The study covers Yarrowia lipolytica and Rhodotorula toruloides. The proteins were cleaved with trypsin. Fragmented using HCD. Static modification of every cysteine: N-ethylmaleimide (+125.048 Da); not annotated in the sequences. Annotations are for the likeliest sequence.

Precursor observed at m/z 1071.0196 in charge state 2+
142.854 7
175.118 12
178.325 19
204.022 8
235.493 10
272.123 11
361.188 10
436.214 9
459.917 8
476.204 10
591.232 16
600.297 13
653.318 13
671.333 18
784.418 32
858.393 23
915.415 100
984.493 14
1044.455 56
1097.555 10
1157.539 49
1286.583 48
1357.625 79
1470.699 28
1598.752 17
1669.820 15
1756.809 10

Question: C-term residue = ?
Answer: The residue is arginine (R).

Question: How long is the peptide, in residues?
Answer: Residues: 21.

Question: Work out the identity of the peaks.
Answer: y1 at 175.118 | b3 at 272.123 | y3 at 361.188 | y4 at 476.204 | y5 at 591.232 | b7-H2O at 653.318 | b7 at 671.333 | b8 at 784.418 | y8 at 858.393 | y9 at 915.415 | b10 at 984.493 | y10 at 1044.455 | y11 at 1157.539 | y12 at 1286.583 | y13 at 1357.625 | y14 at 1470.699 | y15 at 1598.752 | y16 at 1669.820 | y17 at 1756.809

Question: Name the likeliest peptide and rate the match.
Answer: AAELSAQLAELEGPAVDDADR
P(correct): 99%

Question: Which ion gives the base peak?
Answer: m/z 915.415 is labelled y9, which refers to the last 9 residues (GPAVDDADR), charge 1+.

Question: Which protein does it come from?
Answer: Pol II transcription elongation factor (FGENESH: predicted gene_2.220, A0A0K3C9I1, Rhodotorula toruloides), residues 449 to 469.

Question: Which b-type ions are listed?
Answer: b3, b7, b8 and b10.